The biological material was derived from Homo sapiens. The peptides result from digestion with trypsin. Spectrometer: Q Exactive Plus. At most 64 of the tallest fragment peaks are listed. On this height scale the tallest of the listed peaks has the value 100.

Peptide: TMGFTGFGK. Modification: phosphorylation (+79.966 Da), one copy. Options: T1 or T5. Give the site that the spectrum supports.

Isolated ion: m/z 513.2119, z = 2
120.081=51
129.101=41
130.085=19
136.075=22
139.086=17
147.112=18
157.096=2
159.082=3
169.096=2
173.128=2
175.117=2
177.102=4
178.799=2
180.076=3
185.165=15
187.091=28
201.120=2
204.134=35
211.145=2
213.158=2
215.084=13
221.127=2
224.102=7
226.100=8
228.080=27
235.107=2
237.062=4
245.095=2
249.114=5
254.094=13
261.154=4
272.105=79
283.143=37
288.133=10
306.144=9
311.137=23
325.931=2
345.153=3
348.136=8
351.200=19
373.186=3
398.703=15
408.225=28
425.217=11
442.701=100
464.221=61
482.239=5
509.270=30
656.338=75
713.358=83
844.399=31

So it is T1: T(ph)MGFTGFGK. Putting the modification on T1 matches y6 at 656.338, y7 at 713.358 and y8 at 844.399; putting it on T5 does not.

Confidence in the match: 0.99
Labelled peaks: 713.358 [y7], 272.105 [b3-H3PO4], 656.338 [y6], 464.221 [precursor-H3PO4^2], 120.081 [imm. F], 129.101 [y1-H2O], 204.134 [y2], 844.399 [y8], 509.270 [y5], 408.225 [y4], 130.085 [y1-NH3], 351.200 [y3], 147.112 [y1], 215.084 [b2-H3PO4], 288.133 [int(GFT-H2O)], 306.144 [int(GFT)]